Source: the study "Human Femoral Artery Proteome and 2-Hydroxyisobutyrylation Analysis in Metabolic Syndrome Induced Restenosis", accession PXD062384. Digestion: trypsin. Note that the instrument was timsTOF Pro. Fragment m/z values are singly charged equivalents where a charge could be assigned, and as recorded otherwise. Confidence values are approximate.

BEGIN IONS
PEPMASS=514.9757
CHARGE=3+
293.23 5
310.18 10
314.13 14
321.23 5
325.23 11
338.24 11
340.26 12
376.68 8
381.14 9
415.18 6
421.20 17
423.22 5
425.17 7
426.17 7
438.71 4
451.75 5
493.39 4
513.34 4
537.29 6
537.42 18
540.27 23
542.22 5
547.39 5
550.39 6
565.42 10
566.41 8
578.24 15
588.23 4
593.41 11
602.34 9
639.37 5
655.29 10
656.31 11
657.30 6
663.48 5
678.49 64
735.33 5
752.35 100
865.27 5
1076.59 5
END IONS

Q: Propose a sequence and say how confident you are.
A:
1) LLLKPLLPDTEYK	very high

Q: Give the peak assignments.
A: 310.18 (y2) | 314.13 (int. PDT) | 340.26 (b3) | 376.68 (y6(2+)) | 421.20 (y3-18) | 540.27 (y4) | 547.39 (b5-18) | 602.34 (y10(2+)) | 655.29 (y5) | 678.49 (b6) | 735.33 (y6-17) | 752.35 (y6)

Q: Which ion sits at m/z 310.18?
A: m/z 310.18, ion y2, the last 2 residues (YK), charge 1+.

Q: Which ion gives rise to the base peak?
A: The annotation at m/z 752.35 is y6, which stands for the last 6 residues (PDTEYK), charge 1+.

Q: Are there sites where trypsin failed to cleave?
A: Missed sites: 0.

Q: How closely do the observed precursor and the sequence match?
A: -1.0 ppm, based on a calculated m/z of 514.9762.